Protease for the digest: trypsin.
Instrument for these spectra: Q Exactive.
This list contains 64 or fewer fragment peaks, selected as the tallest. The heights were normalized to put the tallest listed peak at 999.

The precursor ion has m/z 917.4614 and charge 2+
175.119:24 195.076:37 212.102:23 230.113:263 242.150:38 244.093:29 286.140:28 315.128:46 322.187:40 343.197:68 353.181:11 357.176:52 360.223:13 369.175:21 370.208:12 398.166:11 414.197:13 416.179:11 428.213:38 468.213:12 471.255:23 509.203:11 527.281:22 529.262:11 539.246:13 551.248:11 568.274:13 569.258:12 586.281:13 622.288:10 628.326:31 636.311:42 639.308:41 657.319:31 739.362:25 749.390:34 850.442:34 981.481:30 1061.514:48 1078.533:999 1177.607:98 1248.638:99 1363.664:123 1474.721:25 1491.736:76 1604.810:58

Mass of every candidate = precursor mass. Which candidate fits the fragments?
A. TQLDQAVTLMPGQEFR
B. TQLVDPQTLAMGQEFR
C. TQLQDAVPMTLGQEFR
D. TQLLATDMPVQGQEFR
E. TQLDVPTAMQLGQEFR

Answer: C

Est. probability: 99%
Peak assignments:
ion	m/z
y1+	175.119
y2+	322.187
y5+	636.311
y6+	749.390
y7+	850.442
y8+	981.481
y9+	1078.533
y10+	1177.607
y11+	1248.638
y12+	1363.664
y13+	1491.736
y14+	1604.810
b2+	230.113
b3+	343.197
b4+	471.255
b5+	586.281
b6+	657.319
y9-NH3+	1061.514
b2-H2O+	212.102
b5-H2O+	568.274
b5-NH3+	569.258
b6-H2O+	639.308
b7-NH3+	739.362
internal-QL	242.150
internal-QD	244.093
internal-DAV	286.140
internal-QDA	315.128
internal-LQD	357.176
internal-QLQ	370.208
internal-QDAV	414.197
internal-LQDA	428.213